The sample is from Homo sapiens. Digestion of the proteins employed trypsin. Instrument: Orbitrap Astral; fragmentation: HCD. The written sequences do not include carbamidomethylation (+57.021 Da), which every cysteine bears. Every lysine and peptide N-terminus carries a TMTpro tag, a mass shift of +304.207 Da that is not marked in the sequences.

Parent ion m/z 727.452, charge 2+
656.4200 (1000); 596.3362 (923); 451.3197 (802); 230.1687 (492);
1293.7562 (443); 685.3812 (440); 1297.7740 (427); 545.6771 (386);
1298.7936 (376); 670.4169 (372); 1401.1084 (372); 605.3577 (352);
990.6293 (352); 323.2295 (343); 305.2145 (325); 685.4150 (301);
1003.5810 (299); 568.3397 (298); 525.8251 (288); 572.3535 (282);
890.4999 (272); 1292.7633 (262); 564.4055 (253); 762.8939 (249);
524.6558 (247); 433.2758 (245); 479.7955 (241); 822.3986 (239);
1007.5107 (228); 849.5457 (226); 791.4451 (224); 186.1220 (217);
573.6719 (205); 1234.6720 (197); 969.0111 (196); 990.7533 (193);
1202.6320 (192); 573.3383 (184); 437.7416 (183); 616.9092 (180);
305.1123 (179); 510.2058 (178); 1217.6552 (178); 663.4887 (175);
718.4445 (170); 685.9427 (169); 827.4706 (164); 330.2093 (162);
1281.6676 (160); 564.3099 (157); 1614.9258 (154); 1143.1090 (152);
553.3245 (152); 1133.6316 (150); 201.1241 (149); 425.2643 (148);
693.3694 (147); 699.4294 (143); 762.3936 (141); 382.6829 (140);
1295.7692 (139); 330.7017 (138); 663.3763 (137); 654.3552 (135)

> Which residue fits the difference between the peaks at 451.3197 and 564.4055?
Taking the difference yields 113.0858, in agreement with leucine or isoleucine (L/I), residue mass 113.0841.

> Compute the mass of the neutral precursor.
1452.889 Da, which is the difference m/z − 1.00728 multiplied by 2.

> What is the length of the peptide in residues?
Number of residues: 7.

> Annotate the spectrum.
451.3197 → y1
605.3577 → b3
305.2145 → cleaved tag
1003.5810 → b6
890.4999 → b5
564.4055 → y2
849.5457 → y4
791.4451 → b4
718.4445 → p-H2O²⁺

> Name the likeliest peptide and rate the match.
SVNWVIK, 0.90

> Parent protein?
Transforming growth factor beta receptor type 3 (TGFBR3, Q03167), residues 278 to 284.

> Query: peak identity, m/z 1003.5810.
The peak at m/z 1003.5810 comes from b6, that is, the first 6 residues (SVNWVI), charge 1+.